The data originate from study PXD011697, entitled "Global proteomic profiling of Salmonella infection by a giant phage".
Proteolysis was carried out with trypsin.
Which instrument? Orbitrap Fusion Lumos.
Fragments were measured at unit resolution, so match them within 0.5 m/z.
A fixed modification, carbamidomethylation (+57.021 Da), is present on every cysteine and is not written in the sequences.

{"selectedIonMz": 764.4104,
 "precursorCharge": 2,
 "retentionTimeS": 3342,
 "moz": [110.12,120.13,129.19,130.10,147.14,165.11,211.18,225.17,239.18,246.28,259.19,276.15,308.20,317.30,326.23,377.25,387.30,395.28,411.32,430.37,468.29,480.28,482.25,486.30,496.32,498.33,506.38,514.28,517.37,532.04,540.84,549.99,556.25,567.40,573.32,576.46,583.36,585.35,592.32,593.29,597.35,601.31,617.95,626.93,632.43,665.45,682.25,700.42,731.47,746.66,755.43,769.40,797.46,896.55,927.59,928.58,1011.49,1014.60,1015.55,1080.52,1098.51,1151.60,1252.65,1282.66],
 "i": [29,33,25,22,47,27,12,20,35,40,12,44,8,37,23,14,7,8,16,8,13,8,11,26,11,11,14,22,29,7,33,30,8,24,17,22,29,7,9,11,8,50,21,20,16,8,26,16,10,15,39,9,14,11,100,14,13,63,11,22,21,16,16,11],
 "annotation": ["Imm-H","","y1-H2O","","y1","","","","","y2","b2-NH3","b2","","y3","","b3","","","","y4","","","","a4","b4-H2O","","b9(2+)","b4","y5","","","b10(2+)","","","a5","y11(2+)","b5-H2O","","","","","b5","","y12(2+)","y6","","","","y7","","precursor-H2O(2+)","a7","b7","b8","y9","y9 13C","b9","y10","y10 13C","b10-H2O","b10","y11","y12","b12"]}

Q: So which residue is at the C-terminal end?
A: K = lysine.

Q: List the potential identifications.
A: FQTHSPVVDSIAVK (firm)